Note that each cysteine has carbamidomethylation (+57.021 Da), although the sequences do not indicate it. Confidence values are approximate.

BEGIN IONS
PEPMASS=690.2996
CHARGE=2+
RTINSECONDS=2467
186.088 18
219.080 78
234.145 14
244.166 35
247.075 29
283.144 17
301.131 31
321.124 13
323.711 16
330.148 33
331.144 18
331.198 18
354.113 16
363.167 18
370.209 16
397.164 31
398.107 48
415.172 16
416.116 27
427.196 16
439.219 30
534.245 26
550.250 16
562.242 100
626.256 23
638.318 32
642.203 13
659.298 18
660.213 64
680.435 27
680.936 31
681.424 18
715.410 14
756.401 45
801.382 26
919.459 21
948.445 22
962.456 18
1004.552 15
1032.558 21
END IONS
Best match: DMGQFYAQYEK
P(correct): 99%
Chemical formula: C62H86N14O20S; Precursor mass error: -1.2 ppm; Bonds covered: 5 of 10; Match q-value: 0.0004; Termini: one end was not made by the enzyme; Order not shown by the fragments: D1-M2, G3-Q4, A7-Q8, Y9-K11
Identified fragments:
219.080: a2
247.075: b2
363.167: int(YAQ)
439.219: y3
550.250: y4-NH3
638.318: y5
801.382: y6
948.445: y7

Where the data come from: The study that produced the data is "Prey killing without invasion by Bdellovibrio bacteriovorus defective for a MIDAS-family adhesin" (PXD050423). Experimental condition: organism: Escherichia coli prey with Bdellovibrio bacteriovorus predator; strain: B. bacteriovorus HD100 Δbd0875 on E. coli S17-1; material: empty bdelloplasts enriched by Percoll gradient; genotype: predator deletion of bd0875 (MIDAS adhesin). The proteins had been digested by trypsin. Fragmentation by HCD; spectra measured on Q Exactive.